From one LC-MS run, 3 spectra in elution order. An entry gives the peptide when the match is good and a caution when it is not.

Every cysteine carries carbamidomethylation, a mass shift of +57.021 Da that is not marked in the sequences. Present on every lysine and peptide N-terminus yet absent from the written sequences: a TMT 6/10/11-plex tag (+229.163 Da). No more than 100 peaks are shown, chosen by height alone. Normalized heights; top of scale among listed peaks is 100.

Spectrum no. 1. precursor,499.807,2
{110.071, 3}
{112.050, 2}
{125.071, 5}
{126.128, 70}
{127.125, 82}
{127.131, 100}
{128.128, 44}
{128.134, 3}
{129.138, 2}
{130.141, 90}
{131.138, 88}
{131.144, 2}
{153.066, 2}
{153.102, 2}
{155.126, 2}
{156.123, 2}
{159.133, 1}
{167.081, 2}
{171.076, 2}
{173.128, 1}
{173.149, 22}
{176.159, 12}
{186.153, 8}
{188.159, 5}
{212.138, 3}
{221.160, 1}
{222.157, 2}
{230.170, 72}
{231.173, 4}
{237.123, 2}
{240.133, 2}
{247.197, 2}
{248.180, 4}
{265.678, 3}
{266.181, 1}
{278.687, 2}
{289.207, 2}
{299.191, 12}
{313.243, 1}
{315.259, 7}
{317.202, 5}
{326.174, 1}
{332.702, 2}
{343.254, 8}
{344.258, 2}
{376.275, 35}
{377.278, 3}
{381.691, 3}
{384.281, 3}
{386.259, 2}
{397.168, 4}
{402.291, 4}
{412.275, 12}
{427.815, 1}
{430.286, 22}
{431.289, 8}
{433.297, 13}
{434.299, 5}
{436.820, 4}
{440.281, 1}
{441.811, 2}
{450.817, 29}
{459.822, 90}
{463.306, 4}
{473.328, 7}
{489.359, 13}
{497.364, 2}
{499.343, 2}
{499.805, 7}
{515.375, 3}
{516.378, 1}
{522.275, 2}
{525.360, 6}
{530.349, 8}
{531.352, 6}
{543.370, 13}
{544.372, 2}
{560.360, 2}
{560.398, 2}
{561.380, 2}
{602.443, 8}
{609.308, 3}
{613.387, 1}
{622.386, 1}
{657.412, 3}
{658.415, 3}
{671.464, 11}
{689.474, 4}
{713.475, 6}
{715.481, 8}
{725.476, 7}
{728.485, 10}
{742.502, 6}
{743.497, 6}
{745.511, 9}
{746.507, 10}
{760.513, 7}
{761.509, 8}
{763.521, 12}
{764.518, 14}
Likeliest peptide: no reliable match

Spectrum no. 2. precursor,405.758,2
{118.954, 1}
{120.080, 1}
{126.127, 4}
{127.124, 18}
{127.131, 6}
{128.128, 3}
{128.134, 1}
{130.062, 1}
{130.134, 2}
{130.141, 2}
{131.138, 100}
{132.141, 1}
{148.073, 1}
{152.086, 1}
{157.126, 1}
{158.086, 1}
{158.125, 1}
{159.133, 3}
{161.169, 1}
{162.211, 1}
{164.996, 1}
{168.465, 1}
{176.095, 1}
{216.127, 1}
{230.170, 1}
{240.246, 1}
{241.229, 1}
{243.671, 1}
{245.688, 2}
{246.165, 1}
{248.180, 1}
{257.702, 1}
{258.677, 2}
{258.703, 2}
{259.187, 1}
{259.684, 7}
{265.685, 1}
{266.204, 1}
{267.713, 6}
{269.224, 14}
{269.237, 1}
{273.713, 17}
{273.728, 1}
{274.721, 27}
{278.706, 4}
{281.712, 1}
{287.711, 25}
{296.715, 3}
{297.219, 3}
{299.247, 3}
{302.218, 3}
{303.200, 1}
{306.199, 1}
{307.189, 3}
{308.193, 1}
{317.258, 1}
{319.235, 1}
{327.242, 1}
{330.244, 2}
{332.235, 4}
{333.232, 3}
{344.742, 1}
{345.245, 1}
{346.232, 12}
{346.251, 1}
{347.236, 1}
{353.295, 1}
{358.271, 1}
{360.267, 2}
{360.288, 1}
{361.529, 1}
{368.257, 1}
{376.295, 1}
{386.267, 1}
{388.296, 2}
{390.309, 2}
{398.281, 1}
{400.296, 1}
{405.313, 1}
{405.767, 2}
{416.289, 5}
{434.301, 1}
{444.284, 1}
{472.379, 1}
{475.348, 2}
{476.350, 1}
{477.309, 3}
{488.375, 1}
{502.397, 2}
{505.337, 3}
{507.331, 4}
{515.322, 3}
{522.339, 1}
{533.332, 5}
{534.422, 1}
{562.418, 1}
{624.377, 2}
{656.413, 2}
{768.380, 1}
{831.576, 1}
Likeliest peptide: not identified

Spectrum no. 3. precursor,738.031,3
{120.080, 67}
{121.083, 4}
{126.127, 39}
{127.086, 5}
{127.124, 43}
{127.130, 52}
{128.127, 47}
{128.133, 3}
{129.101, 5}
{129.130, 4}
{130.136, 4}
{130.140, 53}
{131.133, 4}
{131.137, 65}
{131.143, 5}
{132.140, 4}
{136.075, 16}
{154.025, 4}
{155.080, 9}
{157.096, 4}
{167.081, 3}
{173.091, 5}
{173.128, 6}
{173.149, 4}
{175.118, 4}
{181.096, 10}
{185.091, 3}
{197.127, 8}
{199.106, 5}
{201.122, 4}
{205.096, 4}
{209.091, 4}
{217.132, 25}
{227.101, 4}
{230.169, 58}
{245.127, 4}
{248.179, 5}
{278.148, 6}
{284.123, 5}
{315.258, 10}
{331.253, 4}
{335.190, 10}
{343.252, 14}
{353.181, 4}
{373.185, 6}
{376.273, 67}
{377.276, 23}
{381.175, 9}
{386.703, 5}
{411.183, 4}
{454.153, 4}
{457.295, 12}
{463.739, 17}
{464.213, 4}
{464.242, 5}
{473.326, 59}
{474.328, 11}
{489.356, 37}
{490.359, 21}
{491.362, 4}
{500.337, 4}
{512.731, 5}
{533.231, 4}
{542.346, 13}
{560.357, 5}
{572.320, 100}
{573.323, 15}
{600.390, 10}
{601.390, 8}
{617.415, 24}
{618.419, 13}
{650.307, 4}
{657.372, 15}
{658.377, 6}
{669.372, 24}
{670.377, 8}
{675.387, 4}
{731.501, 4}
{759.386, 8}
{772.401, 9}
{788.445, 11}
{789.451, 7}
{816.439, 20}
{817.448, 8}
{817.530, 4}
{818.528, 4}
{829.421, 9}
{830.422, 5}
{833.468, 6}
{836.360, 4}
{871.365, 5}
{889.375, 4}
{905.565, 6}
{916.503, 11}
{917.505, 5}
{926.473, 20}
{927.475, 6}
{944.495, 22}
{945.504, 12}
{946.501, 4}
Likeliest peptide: LNDPFQPFPGNDS(+79.97)PK with an M+1 precursor
Reliability: 90%
Fragment ions: 572.32 is b3+, 120.08 is imm F, 376.27 is y1+, 131.14 is tag reporter, 473.33 is y2+, 230.17 is whole tag, 130.14 is tag reporter, 127.13 is tag reporter, 128.13 is tag reporter, 127.12 is tag reporter, 126.13 is tag reporter, 217.13 is PF-CO internal, 669.37 is b4+, 377.28 is y1+ 13C, 944.50 is b6+, 816.44 is b5+, 573.32 is b3+ 13C, 657.37 is y4-H3PO4+, 343.25 is b1+, 542.35 is y3-H3PO4+, 945.50 is b6+ 13C, 457.30 is b2+, 788.45 is a5+, 474.33 is y2+ 13C, 916.50 is a6+, 315.26 is a1+, 155.08 is PG internal, 817.45 is b5+ 13C, 670.38 is b4+ 13C, 789.45 is a5+ 13C, 658.38 is y4-H3PO4+ 13C, 373.19 is PFQ internal, 127.09 is PG-CO internal, 917.51 is a6+ 13C, 131.14 is tag reporter, 129.13 is tag reporter, 121.08 is imm F 13C, 245.13 is PF internal, 130.14 is tag reporter, 946.50 is b6+ 13C2, 131.13 is tag reporter, 132.14 is tag reporter 13C, 128.13 is tag reporter

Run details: In terms of species, the sample is from Homo sapiens. The sample was digested using trypsin. Instrument used: Q Exactive.